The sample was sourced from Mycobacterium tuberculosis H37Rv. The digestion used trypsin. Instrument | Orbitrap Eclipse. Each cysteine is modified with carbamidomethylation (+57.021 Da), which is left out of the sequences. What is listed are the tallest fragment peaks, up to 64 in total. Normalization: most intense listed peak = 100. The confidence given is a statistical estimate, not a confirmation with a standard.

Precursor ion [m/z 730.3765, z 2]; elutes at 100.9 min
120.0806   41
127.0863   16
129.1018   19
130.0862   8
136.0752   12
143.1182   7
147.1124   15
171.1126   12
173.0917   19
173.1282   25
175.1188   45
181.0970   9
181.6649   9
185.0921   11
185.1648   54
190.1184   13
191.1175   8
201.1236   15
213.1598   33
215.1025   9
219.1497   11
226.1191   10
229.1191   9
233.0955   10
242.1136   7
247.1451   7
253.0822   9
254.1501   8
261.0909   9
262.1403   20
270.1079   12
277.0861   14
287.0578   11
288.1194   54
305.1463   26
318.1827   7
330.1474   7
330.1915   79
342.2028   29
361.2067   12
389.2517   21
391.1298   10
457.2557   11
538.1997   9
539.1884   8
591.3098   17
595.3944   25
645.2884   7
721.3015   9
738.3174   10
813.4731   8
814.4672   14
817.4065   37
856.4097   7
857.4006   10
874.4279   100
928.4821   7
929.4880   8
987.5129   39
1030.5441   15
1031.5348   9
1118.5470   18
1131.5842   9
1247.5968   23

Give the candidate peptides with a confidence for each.
LVEMLGPESDTLR
Estimated probability: 0.99

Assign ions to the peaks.
175.1188 -> y1; 389.2517 -> y3; 591.3098 -> y5; 817.4065 -> y7; 874.4279 -> y8; 987.5129 -> y9; 1118.5470 -> y10; 1247.5968 -> y11; 213.1598 -> b2; 342.2028 -> b3; 856.4097 -> y8-18; 857.4006 -> y8-17; 185.1648 -> a2

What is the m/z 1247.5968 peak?
What appears at m/z 1247.5968 is y11, namely the last 11 residues (EMLGPESDTLR), charge 1+.

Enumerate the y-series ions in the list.
y1, y3, y5, y7, y8, y9, y10 and y11.

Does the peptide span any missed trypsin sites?
It has none.

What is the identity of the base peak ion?
m/z 874.4279 is labelled y8, which refers to the last 8 residues (GPESDTLR), charge 1+.